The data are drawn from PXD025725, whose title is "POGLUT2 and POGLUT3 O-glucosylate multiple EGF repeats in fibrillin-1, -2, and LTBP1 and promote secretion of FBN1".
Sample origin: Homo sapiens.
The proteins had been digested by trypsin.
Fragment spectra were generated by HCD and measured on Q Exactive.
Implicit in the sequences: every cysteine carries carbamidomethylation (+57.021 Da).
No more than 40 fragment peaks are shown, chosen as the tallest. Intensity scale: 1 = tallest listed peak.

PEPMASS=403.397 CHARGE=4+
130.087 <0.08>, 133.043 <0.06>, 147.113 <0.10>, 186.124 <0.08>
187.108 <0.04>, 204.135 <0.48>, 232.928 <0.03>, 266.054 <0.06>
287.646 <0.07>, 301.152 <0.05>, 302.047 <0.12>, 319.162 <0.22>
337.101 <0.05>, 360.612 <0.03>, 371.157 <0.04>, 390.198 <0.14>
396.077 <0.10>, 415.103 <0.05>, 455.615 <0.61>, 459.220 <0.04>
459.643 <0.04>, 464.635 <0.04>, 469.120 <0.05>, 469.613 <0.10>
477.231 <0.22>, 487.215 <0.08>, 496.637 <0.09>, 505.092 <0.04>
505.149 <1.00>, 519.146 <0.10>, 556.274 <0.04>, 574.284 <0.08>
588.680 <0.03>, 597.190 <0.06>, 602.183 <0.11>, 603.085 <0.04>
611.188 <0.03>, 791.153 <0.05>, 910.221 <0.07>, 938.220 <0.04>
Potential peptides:
#1 CECDMGFVPSADGK + a calcium ion in place of two protons (+37.947 Da) (site open) [0.90]
Protein: Fibrillin-1 (FBN1, P35555)
Location: 1429-1442
What each peak is: 147.113 [y1+] | 204.135 [y2+] | 319.162 [y3+] | 390.198 [y4+] | 477.231 [y5+] | 574.284 [y6+] | 287.646 [y6++] | 603.085 [b4+] | 791.153 [b6+] | 938.220 [b7+] | 130.087 [y1-NH3+] | 186.124 [y2-H2O+] | 187.108 [y2-NH3+] | 301.152 [y3-H2O+] | 459.220 [y5-H2O+] | 556.274 [y6-H2O+] | 133.043 [a1+] | 910.221 [a7+] | 371.157 [PSAD internal]